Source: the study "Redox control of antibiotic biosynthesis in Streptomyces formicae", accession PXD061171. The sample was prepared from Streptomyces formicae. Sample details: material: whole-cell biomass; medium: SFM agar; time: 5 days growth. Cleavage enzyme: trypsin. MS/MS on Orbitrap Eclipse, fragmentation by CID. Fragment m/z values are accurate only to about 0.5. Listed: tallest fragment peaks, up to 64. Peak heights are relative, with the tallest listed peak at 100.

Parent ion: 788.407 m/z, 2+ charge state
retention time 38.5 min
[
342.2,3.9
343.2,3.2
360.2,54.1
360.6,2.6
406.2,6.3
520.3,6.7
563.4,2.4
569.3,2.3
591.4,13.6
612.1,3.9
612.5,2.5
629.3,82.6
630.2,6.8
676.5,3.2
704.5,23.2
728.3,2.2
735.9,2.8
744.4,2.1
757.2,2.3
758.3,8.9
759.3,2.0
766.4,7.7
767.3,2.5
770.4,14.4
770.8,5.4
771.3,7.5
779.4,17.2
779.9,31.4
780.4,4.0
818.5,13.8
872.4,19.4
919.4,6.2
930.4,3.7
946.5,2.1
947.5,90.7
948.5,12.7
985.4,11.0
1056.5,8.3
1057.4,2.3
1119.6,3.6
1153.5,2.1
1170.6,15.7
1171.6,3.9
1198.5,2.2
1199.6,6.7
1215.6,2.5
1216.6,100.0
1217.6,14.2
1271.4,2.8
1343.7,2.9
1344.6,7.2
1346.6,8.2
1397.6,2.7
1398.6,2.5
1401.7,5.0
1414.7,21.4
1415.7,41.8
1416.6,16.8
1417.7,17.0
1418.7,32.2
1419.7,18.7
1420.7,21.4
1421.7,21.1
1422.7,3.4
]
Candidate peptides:
1. [TMTpro]-TNAINEPGDQGR [secure]
PTMs: a TMTpro tag on the N-terminus; Calculated mass: 1574.7973 Da; Intensity explained: 65%; Backbone bonds with an ion: 9 of 11
Fragment assignments:
360.2  y3
629.3  y6
758.3  y7
872.4  y8
985.4  y9
1056.5  y10
1170.6  y11
406.2  b1
520.3  b2
591.4  b3
704.5  b4
818.5  b5
947.5  b6
1216.6  b9
1344.6  b10
1401.7  b11
342.2  y3-H2O
1153.5  y11-NH3
930.4  b6-NH3
1198.5  b9-H2O
1199.6  b9-NH3
563.4  a3
676.5  a4
779.9  precursor-H2O 2+
630.2  y6 isotope
759.3  y7 isotope
948.5  b6 isotope
1057.4  y10 isotope
1171.6  y11 isotope
1217.6  b9 isotope